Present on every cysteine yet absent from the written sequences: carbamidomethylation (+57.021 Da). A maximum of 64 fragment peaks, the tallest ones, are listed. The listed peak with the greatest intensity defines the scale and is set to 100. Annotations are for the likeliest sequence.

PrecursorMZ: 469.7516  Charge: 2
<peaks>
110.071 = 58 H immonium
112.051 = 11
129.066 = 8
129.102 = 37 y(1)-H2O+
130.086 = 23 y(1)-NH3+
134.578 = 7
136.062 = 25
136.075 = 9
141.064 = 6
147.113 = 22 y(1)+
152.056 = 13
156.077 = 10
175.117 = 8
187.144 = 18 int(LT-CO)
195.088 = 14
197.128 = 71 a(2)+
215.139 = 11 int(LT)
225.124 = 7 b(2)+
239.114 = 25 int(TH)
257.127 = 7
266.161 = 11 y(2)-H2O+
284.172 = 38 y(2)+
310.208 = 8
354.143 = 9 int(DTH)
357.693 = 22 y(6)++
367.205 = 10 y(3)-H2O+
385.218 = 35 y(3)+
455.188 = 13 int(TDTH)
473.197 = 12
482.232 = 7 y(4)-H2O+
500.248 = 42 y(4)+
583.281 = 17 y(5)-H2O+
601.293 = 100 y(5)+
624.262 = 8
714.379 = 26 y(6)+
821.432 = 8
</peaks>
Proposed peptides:
- [Gln->pyro-Glu]-QLLTDTHK | 99%
Elemental formula: C41H67N11O14; Calculated monoisotopic mass: 937.4869 Da; Mass error: +1.9 ppm; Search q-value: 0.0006; Species: Cupriavidus metallidurans; Order not shown by the fragments: Q1-L2

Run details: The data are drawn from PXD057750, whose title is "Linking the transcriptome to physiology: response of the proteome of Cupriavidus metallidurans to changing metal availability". The sample originates from Cupriavidus metallidurans CH34. Experimental condition: medium: Tris-buffered mineral salt medium with sodium gluconate. The peptides come from proteins digested with trypsin. The instrument was Orbitrap Exploris 480, and the fragmentation method was HCD.